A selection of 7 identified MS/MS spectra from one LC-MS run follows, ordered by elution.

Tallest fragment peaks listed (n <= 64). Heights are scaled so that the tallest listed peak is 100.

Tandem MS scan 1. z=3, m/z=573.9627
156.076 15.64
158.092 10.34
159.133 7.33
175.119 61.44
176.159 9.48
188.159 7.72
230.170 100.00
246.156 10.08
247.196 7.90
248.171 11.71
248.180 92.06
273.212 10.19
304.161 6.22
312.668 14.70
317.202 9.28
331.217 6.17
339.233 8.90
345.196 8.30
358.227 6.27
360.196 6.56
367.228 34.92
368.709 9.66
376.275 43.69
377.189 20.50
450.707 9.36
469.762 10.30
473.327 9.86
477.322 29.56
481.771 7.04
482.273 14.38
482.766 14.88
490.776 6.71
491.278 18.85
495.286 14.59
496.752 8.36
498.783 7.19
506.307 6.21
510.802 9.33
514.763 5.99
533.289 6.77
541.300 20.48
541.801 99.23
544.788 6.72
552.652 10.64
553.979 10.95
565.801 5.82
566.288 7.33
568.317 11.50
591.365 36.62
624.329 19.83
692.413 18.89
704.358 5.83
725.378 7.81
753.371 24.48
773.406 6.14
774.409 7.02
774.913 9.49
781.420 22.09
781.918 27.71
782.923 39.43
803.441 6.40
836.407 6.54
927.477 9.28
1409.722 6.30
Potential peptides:
  [TMT6plex]-HQEEM[Oxidation]QTNTK[TMT6plex]: 0.99
Formula: C65[13C]8H120N18[15N]2O25S; Share of listed intensity explained: 35%; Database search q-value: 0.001; Neutral mass: 1718.866 Da; Order taken from the database: none
Matched peaks: tag ion 230.170; b3++ 312.668; a1 339.233; b1 367.228; y1 376.275; b4++ 377.189; b5++ 450.707; y2 477.322; b2 495.286; y3 591.365; b3 624.329; y4 692.413; a4 725.378; b4 753.371; y5-NH3 803.441; b5-CH4SO 836.407

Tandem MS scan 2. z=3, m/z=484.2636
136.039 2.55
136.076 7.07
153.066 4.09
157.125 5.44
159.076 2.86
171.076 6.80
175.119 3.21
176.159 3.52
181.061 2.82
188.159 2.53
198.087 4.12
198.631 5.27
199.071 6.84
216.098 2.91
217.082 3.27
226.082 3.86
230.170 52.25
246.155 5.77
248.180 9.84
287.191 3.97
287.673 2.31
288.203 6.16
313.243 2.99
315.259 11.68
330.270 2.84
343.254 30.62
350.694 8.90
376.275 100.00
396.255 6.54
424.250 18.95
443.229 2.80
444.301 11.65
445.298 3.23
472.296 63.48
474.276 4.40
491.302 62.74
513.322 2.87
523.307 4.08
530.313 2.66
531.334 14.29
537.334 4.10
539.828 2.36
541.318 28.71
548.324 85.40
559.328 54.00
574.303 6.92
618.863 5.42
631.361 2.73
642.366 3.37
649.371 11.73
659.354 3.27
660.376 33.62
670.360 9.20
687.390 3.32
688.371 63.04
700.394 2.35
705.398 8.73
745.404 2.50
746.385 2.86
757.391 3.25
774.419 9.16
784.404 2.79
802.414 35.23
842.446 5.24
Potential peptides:
  [TMT6plex]-LESENTGDK[TMT6plex]: 0.99
Formula: C55[13C]8H105N13[15N]2O23; Share of listed intensity explained: 81%; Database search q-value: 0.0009; Organism: Drosophila melanogaster; Neutral mass: 1449.769 Da; Order taken from the database: none
Matched peaks: internal TG 159.076; internal NT-H2O 198.087; internal ES-H2O 199.071; internal NT 216.098; internal ES 217.082; tag ion 230.170; y2++ 246.155; a1 315.259; b1 343.254; y1 376.275; a2 444.301; b2 472.296; y2-NH3 474.276; y2 491.302; y3-H2O 530.313; a3 531.334; b3-H2O 541.318; y3 548.324; b3 559.328; y4-H2O 631.361; y4 649.371; a4 660.376; b4-H2O 670.360; b4 688.371; y5-H2O 745.404; y5-NH3 746.385; a5 774.419; b5-H2O 784.404; b5 802.414

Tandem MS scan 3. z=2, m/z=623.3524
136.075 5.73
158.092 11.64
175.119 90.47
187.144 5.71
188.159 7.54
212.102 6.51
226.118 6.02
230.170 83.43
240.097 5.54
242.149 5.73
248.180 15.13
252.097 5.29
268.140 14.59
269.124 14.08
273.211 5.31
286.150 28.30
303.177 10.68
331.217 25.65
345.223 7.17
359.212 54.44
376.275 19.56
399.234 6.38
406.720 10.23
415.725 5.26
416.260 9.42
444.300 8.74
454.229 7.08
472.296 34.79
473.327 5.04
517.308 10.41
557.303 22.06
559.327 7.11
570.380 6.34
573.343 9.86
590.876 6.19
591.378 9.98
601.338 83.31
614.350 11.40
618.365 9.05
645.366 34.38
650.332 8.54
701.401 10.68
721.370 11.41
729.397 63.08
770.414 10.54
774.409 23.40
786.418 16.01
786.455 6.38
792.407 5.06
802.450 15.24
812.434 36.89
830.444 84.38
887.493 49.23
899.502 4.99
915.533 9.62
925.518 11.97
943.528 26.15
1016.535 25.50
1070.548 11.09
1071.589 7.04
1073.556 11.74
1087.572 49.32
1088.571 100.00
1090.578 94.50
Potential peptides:
  [TMT6plex]-ELEQTIQR: 0.99
Formula: C50[13C]4H93N14[15N]O18; Share of listed intensity explained: 60%; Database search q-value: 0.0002; Neutral mass: 1244.690 Da; Order taken from the database: none
Matched peaks: y1-NH3 158.092; y1 175.119; tag ion 230.170; internal IQ 242.149; y2-NH3 286.150; y2 303.177; a1 331.217; b1 359.212; y3-NH3 399.234; y3 416.260; a2 444.300; b2 472.296; y4 517.308; a3 573.343; b3 601.338; precursor-H2O++ 614.350; y5 645.366; a4 701.401; b4 729.397; y6 774.409; a5 802.450; b5-H2O 812.434; b5 830.444; y7 887.493; a6 915.533; b6-H2O 925.518; b6 943.528; b7 1071.589

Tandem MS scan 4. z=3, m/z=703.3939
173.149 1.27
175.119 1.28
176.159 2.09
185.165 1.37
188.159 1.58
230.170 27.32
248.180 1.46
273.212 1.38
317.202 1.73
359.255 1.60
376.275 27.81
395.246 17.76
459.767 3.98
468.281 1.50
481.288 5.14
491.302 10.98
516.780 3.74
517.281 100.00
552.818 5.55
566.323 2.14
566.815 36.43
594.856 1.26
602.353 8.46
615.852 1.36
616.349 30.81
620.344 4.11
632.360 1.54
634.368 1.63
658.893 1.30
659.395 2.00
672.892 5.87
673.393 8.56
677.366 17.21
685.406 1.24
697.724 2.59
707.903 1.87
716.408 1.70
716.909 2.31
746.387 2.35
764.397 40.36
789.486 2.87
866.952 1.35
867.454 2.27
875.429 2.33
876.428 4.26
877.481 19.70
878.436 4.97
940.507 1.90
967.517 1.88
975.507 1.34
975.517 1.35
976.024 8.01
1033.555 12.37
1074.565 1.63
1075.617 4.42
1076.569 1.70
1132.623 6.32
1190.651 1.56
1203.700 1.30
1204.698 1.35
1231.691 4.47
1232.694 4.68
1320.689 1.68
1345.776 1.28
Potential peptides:
  [TMT6plex]-SK[TMT6plex]DEDVVISGEDK[TMT6plex]: 0.99
Formula: C82[13C]12H157N18[15N]3O32; Share of listed intensity explained: 83%; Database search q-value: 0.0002; Organism: Drosophila melanogaster; Neutral mass: 2107.160 Da; Order taken from the database: K2-D3
Matched peaks: tag ion 230.170; b1 317.202; y1 376.275; b3++ 395.246; b4++ 459.767; y2 491.302; b5++ 517.281; b6++ 566.815; b7++ 616.349; y3 620.344; b8++ 672.892; b8++ M+1 673.393; y4 677.366; precursor-NH3+++ 697.724; b9++ 716.408; b9++ M+1 716.909; y5-H2O 746.387; y5 764.397; b3 789.486; b12++ 866.952; b12++ M+1 867.454; y6 877.481; b5 1033.555; y8 1075.617; b6 1132.623; y9 1190.651; a7 1203.700; a7 M+1 1204.698; b7 1231.691; b7 M+1 1232.694

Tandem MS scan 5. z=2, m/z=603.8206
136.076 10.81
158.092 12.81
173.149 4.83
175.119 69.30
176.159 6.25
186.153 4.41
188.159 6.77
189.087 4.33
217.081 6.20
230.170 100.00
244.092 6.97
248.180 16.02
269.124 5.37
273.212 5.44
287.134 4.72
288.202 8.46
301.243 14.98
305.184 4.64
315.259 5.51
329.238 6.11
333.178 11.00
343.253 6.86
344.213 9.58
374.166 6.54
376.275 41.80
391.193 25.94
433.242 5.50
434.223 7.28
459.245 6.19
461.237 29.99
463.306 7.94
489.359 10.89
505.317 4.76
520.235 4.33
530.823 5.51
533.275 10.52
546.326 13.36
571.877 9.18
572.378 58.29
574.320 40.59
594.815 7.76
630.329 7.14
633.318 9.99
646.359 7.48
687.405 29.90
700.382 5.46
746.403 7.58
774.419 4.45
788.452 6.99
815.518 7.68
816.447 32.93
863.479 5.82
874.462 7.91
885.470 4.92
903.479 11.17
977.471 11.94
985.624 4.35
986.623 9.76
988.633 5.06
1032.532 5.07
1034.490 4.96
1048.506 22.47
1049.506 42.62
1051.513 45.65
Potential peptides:
  [+229.1629]-CQILESER: 0.90
Organism: Drosophila melanogaster; Neutral mass: 1205.627 Da
Matched peaks: y1-NH3 158.092; y1 175.119; tag ion 230.170; y2-NH3 287.134; a1 305.184; b1 333.178; y3-NH3 374.166; y3 391.193; a2 433.242; b2 461.237; y4 520.235; a3 546.326; b3 574.320; precursor-H2O++ 594.815; y5 633.318; b4 687.405; y6 746.403; a5 788.452; b5 816.447; y7 874.462; b6-H2O 885.470; b6 903.479

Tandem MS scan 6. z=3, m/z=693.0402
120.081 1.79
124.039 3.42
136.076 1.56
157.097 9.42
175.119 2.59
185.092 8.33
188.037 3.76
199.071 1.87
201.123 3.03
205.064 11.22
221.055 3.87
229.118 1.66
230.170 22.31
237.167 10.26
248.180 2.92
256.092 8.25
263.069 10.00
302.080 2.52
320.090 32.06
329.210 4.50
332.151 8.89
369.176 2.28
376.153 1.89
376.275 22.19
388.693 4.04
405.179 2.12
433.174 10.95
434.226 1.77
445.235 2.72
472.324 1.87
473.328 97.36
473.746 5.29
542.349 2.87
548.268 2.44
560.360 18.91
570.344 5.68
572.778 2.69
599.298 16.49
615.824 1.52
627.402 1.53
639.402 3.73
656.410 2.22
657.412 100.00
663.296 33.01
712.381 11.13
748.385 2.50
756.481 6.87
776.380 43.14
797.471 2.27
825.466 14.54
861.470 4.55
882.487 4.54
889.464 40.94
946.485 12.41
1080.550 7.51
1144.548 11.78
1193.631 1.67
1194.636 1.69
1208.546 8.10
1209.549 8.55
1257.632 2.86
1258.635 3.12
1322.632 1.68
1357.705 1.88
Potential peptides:
  [TMT6plex]-GM[Oxidation]NDLLGM[Oxidation]DLVPSPK[TMT6plex]: 0.99
Formula: C84[13C]8H155N19[15N]2O28S2; Share of listed intensity explained: 87%; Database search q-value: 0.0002; Organism: Drosophila melanogaster; Neutral mass: 2076.099 Da; Order taken from the database: G1-M2, M8-D9
Matched peaks: internal PS-CO 157.097; internal PS 185.092; internal DL-CO 201.123; internal GM[Oxidation] 205.064; internal DL 229.118; tag ion 230.170; y2++ 237.167; internal M[Oxidation]D 263.069; internal GM[Oxidation]D 320.090; y4++ 329.210; internal M[Oxidation]DL 376.153; y1 376.275; internal LGM[Oxidation]D 433.174; b2 434.226; y2 473.328; y3-H2O 542.349; b3 548.268; y3 560.360; b4-CH4SO 599.298; y4-H2O 639.402; y4 657.412; b4 663.296; b5-CH4SO 712.381; a5 748.385; y5 756.481; b5 776.380; b6-CH4SO 825.466; a6 861.470; b7-CH4SO 882.487; b6 889.464; b7 946.485; b9-CH4SO 1144.548; b9 1208.546; b9 M+1 1209.549; b10-CH4SO 1257.632; b10-CH4SO M+1 1258.635

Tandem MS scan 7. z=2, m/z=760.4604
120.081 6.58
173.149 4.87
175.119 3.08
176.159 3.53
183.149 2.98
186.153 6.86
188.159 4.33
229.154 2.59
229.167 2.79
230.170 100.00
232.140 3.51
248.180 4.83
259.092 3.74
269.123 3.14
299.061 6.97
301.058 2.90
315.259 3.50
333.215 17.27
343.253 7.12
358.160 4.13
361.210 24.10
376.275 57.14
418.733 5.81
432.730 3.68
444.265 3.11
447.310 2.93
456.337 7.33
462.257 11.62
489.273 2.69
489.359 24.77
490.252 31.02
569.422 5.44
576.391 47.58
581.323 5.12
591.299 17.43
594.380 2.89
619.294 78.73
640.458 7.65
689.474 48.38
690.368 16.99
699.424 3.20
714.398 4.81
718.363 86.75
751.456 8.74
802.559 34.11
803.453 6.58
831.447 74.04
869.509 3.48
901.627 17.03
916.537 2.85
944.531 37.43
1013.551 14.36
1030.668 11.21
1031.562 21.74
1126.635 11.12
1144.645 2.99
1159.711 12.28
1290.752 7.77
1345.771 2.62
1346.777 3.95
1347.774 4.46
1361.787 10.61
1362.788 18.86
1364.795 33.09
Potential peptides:
  [TMT6plex]-MEEVILSLK[TMT6plex]: 0.99
Formula: C63[13C]8H124N12[15N]2O19S; Share of listed intensity explained: 80%; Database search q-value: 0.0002; Neutral mass: 1518.906 Da; Order taken from the database: none
Matched peaks: tag ion 230.170; internal EE 259.092; a1 333.215; internal EEV 358.160; b1 361.210; y1 376.275; a2 462.257; y2 489.359; b2 490.252; y3 576.391; a3 591.299; b3 619.294; y4 689.474; a4 690.368; b4 718.363; precursor-H2O++ 751.456; y5 802.559; a5 803.453; b5 831.447; y6 901.627; a6 916.537; b6 944.531; b7-H2O 1013.551; y7 1030.668; b7 1031.562; b8-H2O 1126.635; b8 1144.645; y8 1159.711

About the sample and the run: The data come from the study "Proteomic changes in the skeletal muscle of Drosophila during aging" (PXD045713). The specimen is from Drosophila melanogaster. Experimental condition: run type: fraction series; strain: w1118; material: thorax (skeletal muscle), male; mixed conditions: age 1 week and 8 weeks; fraction: 1. Cleavage enzyme: trypsin. Measured on Orbitrap Fusion (HCD).